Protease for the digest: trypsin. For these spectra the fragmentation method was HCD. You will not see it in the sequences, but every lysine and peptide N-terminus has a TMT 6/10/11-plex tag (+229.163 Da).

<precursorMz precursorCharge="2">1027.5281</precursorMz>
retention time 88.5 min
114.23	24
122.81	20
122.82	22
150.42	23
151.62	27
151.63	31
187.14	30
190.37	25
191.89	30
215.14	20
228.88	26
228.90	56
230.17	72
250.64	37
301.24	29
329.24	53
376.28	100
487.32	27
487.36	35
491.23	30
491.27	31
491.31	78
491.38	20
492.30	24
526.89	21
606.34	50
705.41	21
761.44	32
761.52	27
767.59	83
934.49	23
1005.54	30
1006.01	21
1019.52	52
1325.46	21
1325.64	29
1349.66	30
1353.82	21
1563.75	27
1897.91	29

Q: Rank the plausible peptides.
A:
- VYNVNDDTLNADDK 99%

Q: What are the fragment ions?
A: 230.17 is intact tag, 301.24 is a_1+, 329.24 is b_1+, 376.28 is y_1+, 491.23 is internal YNVN, 491.31 is y_2+, 492.30 is b_2+, 606.34 is b_3+, 705.41 is b_4+, 934.49 is b_6+, 1005.54 is y_7+, 1349.66 is y_10+, 1563.75 is b_12+

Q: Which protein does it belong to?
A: Glyceraldehyde-3-phosphate dehydrogenase (gap, A0A0E3CRJ7), residues 135 to 148.

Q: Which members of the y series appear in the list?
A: y1, y2, y7 and y10.